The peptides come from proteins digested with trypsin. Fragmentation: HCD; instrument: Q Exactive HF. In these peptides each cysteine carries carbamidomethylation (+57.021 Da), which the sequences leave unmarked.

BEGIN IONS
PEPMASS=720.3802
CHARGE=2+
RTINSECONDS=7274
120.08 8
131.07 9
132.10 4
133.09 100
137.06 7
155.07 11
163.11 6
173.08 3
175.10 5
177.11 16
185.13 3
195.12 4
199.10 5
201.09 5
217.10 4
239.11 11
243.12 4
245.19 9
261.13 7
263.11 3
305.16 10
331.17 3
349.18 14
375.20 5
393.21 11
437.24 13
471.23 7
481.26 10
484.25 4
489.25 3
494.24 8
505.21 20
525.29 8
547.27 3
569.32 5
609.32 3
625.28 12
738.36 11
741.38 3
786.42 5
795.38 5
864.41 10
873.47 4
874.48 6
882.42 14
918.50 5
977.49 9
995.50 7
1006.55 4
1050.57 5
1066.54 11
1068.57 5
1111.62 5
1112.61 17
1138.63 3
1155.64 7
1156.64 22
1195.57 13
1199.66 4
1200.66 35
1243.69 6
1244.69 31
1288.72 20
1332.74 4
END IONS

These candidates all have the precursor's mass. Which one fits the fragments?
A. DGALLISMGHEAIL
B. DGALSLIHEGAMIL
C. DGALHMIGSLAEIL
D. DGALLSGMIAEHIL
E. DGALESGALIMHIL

C. Compare the matched b and y ions: 4 for A, 3 for B, 10 for C, 3 for D and 3 for E.

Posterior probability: 99%
Labelled peaks: {"y(1)": 132.10, "y(2)": 245.19, "b(5)": 494.24, "b(6)": 625.28, "b(7)": 738.36, "b(8)": 795.38, "b(9)": 882.42, "b(10)": 995.50, "b(11)": 1066.54, "b(12)": 1195.57, "b(9)-H2O": 864.41, "b(10)-H2O": 977.49, "b(10)-H2O^2": 489.25}